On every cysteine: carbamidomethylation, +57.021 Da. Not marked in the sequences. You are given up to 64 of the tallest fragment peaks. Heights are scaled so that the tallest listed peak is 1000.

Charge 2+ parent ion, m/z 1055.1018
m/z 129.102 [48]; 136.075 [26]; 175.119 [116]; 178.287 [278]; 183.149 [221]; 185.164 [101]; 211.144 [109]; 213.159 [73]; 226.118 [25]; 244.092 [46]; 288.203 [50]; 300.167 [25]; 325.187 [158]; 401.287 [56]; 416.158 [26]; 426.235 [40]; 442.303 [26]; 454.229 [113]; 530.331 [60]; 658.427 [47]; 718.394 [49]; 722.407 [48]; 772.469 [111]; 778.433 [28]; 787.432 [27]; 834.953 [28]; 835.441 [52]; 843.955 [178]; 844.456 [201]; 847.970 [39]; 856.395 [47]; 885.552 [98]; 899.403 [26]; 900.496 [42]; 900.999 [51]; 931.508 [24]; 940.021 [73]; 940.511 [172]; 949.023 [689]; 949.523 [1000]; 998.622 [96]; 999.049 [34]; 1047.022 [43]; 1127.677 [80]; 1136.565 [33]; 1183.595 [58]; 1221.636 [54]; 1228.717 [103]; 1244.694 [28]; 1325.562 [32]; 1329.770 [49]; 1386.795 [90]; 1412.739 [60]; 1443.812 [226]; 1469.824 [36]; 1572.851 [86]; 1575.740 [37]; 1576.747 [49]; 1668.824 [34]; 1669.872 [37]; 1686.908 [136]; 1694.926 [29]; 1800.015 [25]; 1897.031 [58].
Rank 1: LVPINEGGTTELLNKEILR
Posterior probability: 99%
Other possibilities: none
Mods: none; Formula: C93H161N25O30; Precursor mass error: +2.3 ppm; Matched intensity: 79%; Backbone bonds with an ion: 17 of 18; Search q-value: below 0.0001; Protein: Leucine zipper transcription factor-like protein 1 (Lztfl1, Q9JHQ5)
Fragment assignments: 175.119 y_1, 288.203 y_2, 401.287 y_3, 530.331 y_4, 658.427 y_5, 772.469 y_6, 885.552 y_7, 998.622 y_8, 1127.677 y_9, 1228.717 y_10, 1329.770 y_11, 1386.795 y_12, 1443.812 y_13, 722.407 y_13^2, 1572.851 y_14, 1686.908 y_15, 843.955 y_15^2, 900.496 y_16^2, 1897.031 y_17, 949.023 y_17^2, 213.159 b_2, 1669.872 y_15-NH3, 834.953 y_15-H2O^2, 835.441 y_15-NH3^2, 940.021 y_17-H2O^2, 940.511 y_17-NH3^2, 185.164 a_2, 183.149 int(PI-CO), 211.144 int(PI), 244.092 int(NE), 325.187 int(PIN), 454.229 int(PINE), 844.456 y_15^2 13C, 900.999 y_16^2 13C, 949.523 y_17^2 13C

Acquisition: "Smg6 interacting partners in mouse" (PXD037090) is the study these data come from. The specimen is from Mus musculus. Proteins were subjected to digestion with trypsin. The spectra come from LTQ Orbitrap Elite, and fragmentation was by HCD.